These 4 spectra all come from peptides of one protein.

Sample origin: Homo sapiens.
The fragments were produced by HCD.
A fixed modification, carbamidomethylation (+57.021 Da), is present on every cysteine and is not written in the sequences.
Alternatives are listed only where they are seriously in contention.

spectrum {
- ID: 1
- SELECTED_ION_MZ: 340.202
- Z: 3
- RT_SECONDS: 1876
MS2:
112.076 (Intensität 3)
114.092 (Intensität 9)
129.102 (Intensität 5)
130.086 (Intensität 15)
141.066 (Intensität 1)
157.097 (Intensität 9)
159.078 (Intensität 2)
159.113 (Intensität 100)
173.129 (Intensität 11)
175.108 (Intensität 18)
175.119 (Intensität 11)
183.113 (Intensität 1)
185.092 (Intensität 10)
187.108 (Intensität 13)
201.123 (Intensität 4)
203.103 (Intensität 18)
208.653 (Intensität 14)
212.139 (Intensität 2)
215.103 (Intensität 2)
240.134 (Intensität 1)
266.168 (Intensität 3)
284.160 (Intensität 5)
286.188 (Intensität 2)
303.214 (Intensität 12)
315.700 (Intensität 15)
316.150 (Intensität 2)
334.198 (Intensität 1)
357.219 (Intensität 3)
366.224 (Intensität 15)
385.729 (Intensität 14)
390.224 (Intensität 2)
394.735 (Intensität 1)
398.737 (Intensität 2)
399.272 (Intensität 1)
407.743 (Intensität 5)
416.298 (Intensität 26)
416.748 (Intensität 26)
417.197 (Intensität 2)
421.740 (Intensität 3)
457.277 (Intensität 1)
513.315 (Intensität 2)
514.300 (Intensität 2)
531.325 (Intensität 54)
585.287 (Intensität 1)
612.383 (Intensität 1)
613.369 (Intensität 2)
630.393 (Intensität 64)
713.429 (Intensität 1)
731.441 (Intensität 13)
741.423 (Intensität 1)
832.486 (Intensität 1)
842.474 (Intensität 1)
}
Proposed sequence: SVTTVDLKR, probability 99%
Peaks accounted for: y1+ at 175.119; y2+ at 303.214; y3+ at 416.298; y3++ at 208.653; y4+ at 531.325; y4++ at 266.168; y5+ at 630.393; y5++ at 315.700; y6+ at 731.441; y6++ at 366.224; y7+ at 832.486; y7++ at 416.748; b2+ at 187.108; y2-NH3+ at 286.188; y3-NH3+ at 399.272; y4-H2O+ at 513.315; y4-NH3+ at 514.300; y5-H2O+ at 612.383; y5-NH3+ at 613.369; y6-H2O+ at 713.429; y6-H2O++ at 357.219; y7-H2O++ at 407.743; y8-H2O++ at 457.277; b6-H2O+ at 585.287; a2+ at 159.113; p-H2O+++ at 334.198; internal-VT-CO at 173.129; internal-TT-CO at 175.108; internal-VT-H2O at 183.113; internal-TT-H2O at 185.092; internal-VT at 201.123; internal-TT at 203.103; internal-VD at 215.103; internal-TVD at 316.150; internal-TTVD at 417.197

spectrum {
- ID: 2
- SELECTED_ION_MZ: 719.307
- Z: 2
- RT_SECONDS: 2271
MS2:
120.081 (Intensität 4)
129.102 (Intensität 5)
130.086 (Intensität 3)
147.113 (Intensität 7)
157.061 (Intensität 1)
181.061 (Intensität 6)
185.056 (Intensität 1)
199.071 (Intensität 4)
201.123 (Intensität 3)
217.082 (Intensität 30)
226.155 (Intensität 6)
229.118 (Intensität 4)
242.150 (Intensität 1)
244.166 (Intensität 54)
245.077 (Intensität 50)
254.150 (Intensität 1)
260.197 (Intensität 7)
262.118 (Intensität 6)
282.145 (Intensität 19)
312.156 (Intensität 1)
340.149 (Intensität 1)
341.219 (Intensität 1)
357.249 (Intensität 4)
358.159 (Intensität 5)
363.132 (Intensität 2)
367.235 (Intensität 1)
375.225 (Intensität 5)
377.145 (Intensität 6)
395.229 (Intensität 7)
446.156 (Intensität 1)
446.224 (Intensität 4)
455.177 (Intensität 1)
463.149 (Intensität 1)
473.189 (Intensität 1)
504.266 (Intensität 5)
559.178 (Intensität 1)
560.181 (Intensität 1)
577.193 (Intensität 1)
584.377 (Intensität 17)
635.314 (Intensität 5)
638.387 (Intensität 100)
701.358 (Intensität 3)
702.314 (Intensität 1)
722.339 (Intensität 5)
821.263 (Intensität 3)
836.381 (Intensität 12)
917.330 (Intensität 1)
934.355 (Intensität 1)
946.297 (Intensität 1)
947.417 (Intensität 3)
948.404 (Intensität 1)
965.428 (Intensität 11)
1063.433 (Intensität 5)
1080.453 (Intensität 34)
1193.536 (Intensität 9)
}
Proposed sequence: DEIDENSMEDIK, probability 99%
Peaks accounted for: y1+ at 147.113; y2+ at 260.197; y3+ at 375.225; y4+ at 504.266; y5+ at 635.314; y6+ at 722.339; y7+ at 836.381; y8+ at 965.428; y9+ at 1080.453; y10+ at 1193.536; b2+ at 245.077; b3+ at 358.159; b4+ at 473.189; b8+ at 934.355; y1-H2O+ at 129.102; y1-NH3+ at 130.086; y8-H2O+ at 947.417; y8-NH3+ at 948.404; y9-NH3+ at 1063.433; b3-H2O+ at 340.149; b4-H2O+ at 455.177; a2+ at 217.082; internal-ID-CO at 201.123; internal-ID at 229.118; internal-SMED at 463.149

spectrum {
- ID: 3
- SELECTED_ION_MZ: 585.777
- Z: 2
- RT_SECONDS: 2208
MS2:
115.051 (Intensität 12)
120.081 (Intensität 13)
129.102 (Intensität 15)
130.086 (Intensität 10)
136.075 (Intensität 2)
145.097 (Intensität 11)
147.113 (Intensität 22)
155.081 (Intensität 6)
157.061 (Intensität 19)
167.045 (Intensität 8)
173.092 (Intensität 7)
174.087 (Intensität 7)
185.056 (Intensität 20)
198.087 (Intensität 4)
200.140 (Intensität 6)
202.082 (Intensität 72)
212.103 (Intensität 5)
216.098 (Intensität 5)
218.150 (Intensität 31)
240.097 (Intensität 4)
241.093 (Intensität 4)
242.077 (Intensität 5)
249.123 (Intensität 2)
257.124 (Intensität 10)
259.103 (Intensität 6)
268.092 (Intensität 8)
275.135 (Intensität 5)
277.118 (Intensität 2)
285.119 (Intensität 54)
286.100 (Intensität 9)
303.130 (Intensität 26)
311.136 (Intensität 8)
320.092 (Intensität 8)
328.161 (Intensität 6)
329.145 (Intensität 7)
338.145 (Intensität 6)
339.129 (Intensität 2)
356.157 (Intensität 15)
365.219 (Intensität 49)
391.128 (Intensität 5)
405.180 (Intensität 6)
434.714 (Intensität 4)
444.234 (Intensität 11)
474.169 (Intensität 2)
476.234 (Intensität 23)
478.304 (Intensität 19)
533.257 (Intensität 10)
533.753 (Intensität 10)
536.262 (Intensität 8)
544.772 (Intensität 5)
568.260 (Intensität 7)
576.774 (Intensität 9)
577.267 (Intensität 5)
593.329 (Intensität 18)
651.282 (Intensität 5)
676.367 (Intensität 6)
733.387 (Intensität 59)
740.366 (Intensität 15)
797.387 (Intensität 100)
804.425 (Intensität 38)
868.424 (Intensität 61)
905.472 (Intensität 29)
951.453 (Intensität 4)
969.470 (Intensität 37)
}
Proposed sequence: SNTAGM(+15.99)DIFAK, probability 99%
Peaks accounted for: y1+ at 147.113; y2+ at 218.150; y3+ at 365.219; y4+ at 478.304; y5+ at 593.329; y6+ at 740.366; y7+ at 797.387; y8+ at 868.424; y8++ at 434.714; y9+ at 969.470; b2+ at 202.082; b3+ at 303.130; y1-H2O+ at 129.102; y1-NH3+ at 130.086; y2-H2O+ at 200.140; y6-CH4SO+ at 676.367; y7-CH4SO+ at 733.387; y8-CH4SO+ at 804.425; y9-CH4SO+ at 905.472; y9-H2O+ at 951.453; y9-H2O++ at 476.234; y10-H2O++ at 533.257; y10-NH3++ at 533.753; b2-NH3+ at 185.056; b3-H2O+ at 285.119; b4-H2O+ at 356.157; a2+ at 174.087; a3+ at 275.135; p-H2O++ at 576.774; p-NH3++ at 577.267; internal-TA-CO at 145.097; internal-TA-H2O at 155.081; internal-TA at 173.092; internal-NT-H2O at 198.087; internal-NT at 216.098; internal-GM(+15.99)D at 320.092; internal-AGM(+15.99)D at 391.128; immonium F at 120.081

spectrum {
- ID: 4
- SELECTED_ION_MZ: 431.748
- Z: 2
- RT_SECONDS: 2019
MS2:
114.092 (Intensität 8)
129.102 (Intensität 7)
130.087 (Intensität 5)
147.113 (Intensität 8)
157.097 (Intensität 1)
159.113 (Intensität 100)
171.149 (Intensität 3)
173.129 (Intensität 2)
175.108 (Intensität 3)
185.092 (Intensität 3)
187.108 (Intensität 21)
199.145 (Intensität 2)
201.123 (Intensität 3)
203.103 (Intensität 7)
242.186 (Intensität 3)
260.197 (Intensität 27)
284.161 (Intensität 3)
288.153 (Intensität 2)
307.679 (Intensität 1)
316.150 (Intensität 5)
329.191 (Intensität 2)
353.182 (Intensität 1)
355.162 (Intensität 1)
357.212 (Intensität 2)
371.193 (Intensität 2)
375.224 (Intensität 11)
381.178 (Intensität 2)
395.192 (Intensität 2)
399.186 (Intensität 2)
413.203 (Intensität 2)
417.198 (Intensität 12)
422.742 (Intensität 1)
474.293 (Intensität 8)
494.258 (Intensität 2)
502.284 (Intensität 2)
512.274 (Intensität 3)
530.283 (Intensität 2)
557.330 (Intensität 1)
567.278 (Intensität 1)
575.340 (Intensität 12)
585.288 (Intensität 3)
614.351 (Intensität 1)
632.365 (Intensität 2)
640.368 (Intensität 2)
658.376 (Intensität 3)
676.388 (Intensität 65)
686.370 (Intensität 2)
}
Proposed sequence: SVTTVDLK, probability 99%
Peaks accounted for: y1+ at 147.113; y2+ at 260.197; y3+ at 375.224; y4+ at 474.293; y5+ at 575.340; y6+ at 676.388; b2+ at 187.108; b3+ at 288.153; y1-H2O+ at 129.102; y1-NH3+ at 130.087; y2-H2O+ at 242.186; y3-H2O+ at 357.212; y5-H2O+ at 557.330; y6-H2O+ at 658.376; b4-H2O+ at 371.193; b6-H2O+ at 585.288; a2+ at 159.113; p-H2O++ at 422.742; internal-VT-CO at 173.129; internal-TT-CO at 175.108; internal-TT-H2O at 185.092; internal-VT at 201.123; internal-TT at 203.103; internal-TVD at 316.150; internal-TTVD at 417.198

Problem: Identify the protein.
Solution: Chloride intracellular channel protein 4 (CLIC4, Q9Y696).

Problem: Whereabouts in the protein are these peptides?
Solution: SVTTVDLK (53-60), SVTTVDLKR (53-61), SNTAGMDIFAK (114-124), DEIDENSMEDIK (161-172).

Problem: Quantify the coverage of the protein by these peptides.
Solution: Together they cover 32 out of 253 residues (13%).